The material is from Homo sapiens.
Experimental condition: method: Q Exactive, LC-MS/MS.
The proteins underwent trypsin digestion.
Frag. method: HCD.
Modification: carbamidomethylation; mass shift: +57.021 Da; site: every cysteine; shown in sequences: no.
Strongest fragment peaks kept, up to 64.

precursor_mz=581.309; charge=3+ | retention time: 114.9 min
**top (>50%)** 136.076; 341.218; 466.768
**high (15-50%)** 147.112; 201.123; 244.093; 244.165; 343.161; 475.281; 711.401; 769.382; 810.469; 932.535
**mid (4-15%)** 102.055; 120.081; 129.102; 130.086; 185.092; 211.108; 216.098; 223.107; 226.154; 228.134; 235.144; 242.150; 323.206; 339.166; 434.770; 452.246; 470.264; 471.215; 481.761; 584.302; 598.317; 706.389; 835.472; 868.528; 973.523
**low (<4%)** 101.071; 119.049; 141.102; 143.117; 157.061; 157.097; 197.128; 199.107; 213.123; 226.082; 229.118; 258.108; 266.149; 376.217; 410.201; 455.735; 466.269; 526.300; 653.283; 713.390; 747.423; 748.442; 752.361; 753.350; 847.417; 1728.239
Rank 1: NEVQLNAYVLQEPPK
Reliability: confident, 99%
Mods: none; Molecular formula: C78H124N20O25; From protein: Dyslexia-associated protein KIAA0319-like protein (KIAA0319L, Q8IZA0); Protein positions: 324-338; Taxon: Homo sapiens; Neutral mass: 1740.905 Da; Order taken from the database: N1-E2, N6-A7
Identified fragments: {"imm. Q": 101.07, "imm. E": 102.06, "y1-18": 129.10, "y1-17": 130.09, "imm. Y": 136.08, "y1": 147.11, "internal EV-28": 201.12, "internal EV-18": 211.11, "a2": 216.10, "b2-18": 226.08, "y2-18": 226.15, "internal VQ": 228.13, "internal EV": 229.12, "internal QL": 242.15, "b2": 244.09, "y2": 244.17, "internal QE": 258.11, "y3-18": 323.21, "y3": 341.22, "b3": 343.16, "y4-18": 452.25, "y4": 470.26, "b4": 471.22, "b5": 584.30, "y5": 598.32, "y6": 711.40, "b7-17": 752.36, "b7": 769.38, "y7": 810.47, "y8": 973.52}